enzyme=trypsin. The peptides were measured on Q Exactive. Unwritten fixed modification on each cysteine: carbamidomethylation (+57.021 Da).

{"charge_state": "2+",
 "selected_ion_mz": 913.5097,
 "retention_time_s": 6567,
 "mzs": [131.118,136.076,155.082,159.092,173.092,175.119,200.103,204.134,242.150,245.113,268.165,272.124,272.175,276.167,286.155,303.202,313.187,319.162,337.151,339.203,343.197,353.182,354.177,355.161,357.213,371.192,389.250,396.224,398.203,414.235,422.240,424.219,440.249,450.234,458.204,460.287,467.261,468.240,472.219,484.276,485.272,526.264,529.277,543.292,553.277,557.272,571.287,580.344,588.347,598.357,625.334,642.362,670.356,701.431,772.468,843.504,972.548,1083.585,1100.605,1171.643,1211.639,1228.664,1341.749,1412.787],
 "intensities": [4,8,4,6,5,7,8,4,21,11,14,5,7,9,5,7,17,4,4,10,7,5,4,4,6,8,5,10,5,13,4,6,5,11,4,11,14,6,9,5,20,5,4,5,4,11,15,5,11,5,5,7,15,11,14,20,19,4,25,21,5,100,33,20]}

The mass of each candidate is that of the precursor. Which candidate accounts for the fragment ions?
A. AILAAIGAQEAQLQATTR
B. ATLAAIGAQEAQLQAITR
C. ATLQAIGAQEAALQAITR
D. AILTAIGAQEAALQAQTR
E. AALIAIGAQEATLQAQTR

Choose C, ATLQAIGAQEAALQAITR.

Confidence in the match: almost certain
What each peak is:
  175.12 y1
  276.17 y2
  389.25 y3
  460.29 y4
  588.35 y5
  701.43 y6
  772.47 y7
  843.50 y8
  972.55 y9
  1100.61 y10
  1171.64 y11
  1228.66 y12
  1341.75 y13
  1412.79 y14
  173.09 b2
  414.24 b4
  485.27 b5
  598.36 b6
  1083.59 y10-NH3
  1211.64 y12-NH3
  155.08 b2-H2O
  268.17 b3-H2O
  396.22 b4-H2O
  467.26 b5-H2O
  580.34 b6-H2O
  200.10 int QA
  242.15 int LQ
  272.12 int EAA
  313.19 int LQA
  343.20 int TLQ